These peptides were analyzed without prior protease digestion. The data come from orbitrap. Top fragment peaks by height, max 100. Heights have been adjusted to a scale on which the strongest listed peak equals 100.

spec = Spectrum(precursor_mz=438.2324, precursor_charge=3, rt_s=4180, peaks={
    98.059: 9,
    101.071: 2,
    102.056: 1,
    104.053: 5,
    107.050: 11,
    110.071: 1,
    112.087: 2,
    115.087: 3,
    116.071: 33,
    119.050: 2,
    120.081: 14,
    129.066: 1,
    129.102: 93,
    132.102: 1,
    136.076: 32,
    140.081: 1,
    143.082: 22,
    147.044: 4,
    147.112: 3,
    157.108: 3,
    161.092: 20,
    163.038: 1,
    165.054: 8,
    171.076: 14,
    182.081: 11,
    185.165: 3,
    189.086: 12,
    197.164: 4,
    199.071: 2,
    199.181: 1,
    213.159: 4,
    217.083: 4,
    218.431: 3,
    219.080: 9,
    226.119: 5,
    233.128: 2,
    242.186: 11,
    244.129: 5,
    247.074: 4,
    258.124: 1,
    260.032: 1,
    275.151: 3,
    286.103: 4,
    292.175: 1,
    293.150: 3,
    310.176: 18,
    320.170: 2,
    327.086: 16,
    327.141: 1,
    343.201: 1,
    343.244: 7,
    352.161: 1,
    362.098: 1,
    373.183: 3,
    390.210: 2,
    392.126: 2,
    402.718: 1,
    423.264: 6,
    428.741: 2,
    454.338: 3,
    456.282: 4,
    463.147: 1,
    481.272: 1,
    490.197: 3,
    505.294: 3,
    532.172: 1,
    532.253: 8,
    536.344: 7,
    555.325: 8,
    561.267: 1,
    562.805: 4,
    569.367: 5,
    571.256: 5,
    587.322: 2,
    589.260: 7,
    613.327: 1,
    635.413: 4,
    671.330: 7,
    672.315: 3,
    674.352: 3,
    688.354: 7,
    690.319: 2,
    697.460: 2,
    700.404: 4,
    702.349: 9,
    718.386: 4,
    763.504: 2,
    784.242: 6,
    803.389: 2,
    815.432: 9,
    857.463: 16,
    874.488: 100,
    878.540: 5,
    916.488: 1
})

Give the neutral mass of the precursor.
The value is 1311.675 Da, the product of (m/z − 1.00728) and 3.

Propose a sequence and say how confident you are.
#1 STDMDKVLLKY (near certain)

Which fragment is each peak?
y1+ = 182.081, y2+ = 310.176, y3+ = 423.264, y4+ = 536.344, y5+ = 635.413, y6+ = 763.504, y7+ = 878.540, y8++ = 505.294, y9++ = 562.805, y10++ = 613.327, b2+ = 189.086, y2-NH3+ = 293.150, b2-H2O+ = 171.076, b3-H2O+ = 286.103, b5-H2O+ = 532.172, a2+ = 161.092, internal-DMD = 362.098, internal-KVLL = 454.338, internal-DKVL = 456.282, internal-TDMD = 463.147, internal-DMDK = 490.197, imm. M = 104.053, imm. Y = 136.076

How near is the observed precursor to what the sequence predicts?
With a calculated m/z of 438.2321, the error comes to +0.7 ppm.

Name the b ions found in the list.
b2.

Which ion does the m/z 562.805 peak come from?
It is y9++ at m/z 562.805: the last 9 residues (DMDKVLLKY), charge 2+.